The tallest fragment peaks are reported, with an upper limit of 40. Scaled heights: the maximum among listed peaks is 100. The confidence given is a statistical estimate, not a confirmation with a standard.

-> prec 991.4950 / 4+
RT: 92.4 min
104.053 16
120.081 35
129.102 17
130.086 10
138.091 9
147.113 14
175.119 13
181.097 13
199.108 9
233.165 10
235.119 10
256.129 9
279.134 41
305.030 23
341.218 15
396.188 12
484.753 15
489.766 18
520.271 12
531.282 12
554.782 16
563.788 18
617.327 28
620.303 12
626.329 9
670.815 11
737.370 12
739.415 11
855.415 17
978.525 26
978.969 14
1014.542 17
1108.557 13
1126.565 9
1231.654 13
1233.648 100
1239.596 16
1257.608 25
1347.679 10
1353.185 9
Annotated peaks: 147.113 -> y(1), 341.218 -> y(3), 978.525 -> y(9), 489.766 -> y(9)²⁺, 1233.648 -> y(12), 617.327 -> y(12)²⁺, 235.119 -> b(2), 855.415 -> b(7), 484.753 -> b(8)²⁺, 520.271 -> b(9)²⁺, 1126.565 -> b(10), 563.788 -> b(10)²⁺, 129.102 -> y(1)-H2O, 130.086 -> y(1)-NH3, 531.282 -> y(10)-H2O²⁺, 1108.557 -> b(10)-H2O, 554.782 -> b(10)-H2O²⁺, 181.097 -> PT-H2O internal, 199.108 -> PT internal, 256.129 -> PGT internal, 104.053 -> imm(M)
Ranking:
1) HPYTWGLLASM[+15.9949]PTLESSGEEELTAIPGTPPDLTNPPK: 0.50
2) HPYTWGLLASMP[+15.9949]TLESSGEEELTAIPGTPPDLTNPPK: 0.35
The doubt is over which residue is modified.
Protein's organism: Bacillus subtilis

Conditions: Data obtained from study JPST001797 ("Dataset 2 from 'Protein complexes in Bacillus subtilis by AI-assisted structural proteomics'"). The specimen is from Bacillus subtilis subsp. subtilis str. 168. Whole-cell crosslinking mass spectrometry maps protein-protein interactions in Bacillus subtilis. Cells were crosslinked in suspension with the cleavable crosslinker DSSO, lysed, and this dataset covers the cell debris (insoluble) proteome, digested, enriched and fractionated by strong cation exchange and peptide size exclusion chromatography. Interactions were used to validate AlphaFold-Multimer structural models. In-cell DSSO crosslinking, lysis, insoluble debris fraction, tryptic digestion, SCX enrichment/fractionation then peptide SEC; LC-MS/MS on Q Exactive HF with Ultimate 3000 UHPLC. Sample details: strain: 168; material: cell debris (insoluble fraction); treatment: in-cell crosslinking with DSSO; fraction: SCX 3, SEC 6. Cleavage enzyme: trypsin. The instrument in this experiment was Q Exactive HF.